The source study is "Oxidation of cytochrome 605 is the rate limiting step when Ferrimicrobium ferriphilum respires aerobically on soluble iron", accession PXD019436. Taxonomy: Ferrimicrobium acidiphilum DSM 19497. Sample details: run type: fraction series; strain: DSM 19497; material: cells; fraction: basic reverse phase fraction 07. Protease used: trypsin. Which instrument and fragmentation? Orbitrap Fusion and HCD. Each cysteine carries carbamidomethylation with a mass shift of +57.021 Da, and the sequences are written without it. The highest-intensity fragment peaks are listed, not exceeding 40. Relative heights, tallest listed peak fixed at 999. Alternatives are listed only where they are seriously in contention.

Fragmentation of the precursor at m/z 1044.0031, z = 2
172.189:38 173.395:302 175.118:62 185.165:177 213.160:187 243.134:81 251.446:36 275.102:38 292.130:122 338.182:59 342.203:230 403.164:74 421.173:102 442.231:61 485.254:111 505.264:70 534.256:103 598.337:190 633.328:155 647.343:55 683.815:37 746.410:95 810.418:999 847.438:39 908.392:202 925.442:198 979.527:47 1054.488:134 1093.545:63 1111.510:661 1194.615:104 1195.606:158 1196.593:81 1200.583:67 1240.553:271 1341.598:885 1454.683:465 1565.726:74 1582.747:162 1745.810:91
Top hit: VIEYQITEGEDPDLFYR 99%
PTMs: none
Chemical formula: C95H139N21O32
Calculated monoisotopic mass: 2085.9895 Da
Cleavages seen: 14 of 16
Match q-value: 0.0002
From protein: Transposase DDE domain protein (FEAC_25680, A0A0D8FRS7)
Location: 277-293
Measured neutral mass: 2085.992 Da
Order taken from the database: V1-I2, P12-D13
Identified fragments: 175.12 [y1] | 185.17 [a2] | 213.16 [b2] | 243.13 [internal IE] | 292.13 [internal YQ] | 338.18 [y2] | 342.20 [b3] | 403.16 [internal EYQ-18] | 421.17 [internal EYQ] | 485.25 [y3] | 505.26 [b4] | 534.26 [internal IEYQ] | 598.34 [y4] | 633.33 [b5] | 746.41 [b6] | 810.42 [y6] | 925.44 [y7] | 1054.49 [y8] | 1111.51 [y9] | 1240.55 [y10] | 1341.60 [y11] | 1454.68 [y12] | 1565.73 [y13-17] | 1582.75 [y13] | 1745.81 [y14]